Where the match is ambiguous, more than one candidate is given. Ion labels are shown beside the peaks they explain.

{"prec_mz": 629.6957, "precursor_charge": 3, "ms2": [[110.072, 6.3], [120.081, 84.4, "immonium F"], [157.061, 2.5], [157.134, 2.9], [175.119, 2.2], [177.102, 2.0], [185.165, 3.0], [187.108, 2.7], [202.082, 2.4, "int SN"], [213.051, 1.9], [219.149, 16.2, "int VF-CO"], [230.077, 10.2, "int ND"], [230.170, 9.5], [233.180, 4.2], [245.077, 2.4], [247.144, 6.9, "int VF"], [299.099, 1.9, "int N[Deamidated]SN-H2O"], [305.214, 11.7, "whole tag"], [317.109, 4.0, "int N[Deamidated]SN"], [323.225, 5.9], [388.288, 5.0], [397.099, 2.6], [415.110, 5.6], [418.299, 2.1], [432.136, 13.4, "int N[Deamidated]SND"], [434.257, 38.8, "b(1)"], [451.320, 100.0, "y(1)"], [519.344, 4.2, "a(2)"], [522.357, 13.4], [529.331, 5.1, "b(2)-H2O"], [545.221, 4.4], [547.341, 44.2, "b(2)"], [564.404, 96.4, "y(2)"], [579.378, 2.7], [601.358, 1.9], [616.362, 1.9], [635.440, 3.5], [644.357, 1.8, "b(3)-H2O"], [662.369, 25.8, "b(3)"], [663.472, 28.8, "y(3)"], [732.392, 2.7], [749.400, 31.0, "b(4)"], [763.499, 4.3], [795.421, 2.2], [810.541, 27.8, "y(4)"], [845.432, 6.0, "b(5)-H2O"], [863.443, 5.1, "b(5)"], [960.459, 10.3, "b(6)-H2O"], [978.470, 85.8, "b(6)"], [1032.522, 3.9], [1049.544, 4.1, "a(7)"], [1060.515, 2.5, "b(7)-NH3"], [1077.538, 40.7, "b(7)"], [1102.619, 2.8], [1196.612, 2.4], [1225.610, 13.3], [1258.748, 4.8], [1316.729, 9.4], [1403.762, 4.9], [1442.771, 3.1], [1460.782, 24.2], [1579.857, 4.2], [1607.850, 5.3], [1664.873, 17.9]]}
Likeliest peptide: [TMTpro]-ELN[Deamidated]SNDVFVLK[TMTpro] - very high
Mods: a TMTpro tag on the N-terminus, deamidation on N3 and a TMTpro tag on K11
Chemical formula: C73[13C]14H141N15[15N]4O26
Error: +0.3 ppm
Matched intensity: 79%
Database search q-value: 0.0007
From protein: Gelsolin (GSN, A0A9F2QAA5)
Location: 567-577
Protein's organism: Python bivittatus
Observed mass: 1886.065 Da
Order taken from the database: none

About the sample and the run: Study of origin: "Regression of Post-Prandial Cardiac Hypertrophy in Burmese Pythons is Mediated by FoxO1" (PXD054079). The analysed material came from Python bivittatus. Sample conditions: material: heart ventricle tissue; mixed: pooled feeding timepoints (TMT multiplex). The protease used was trypsin. These spectra were measured on Q Exactive HF-X. The peak lists were processed by MaxQuant, which moves fragments of known charge to their 1+ m/z.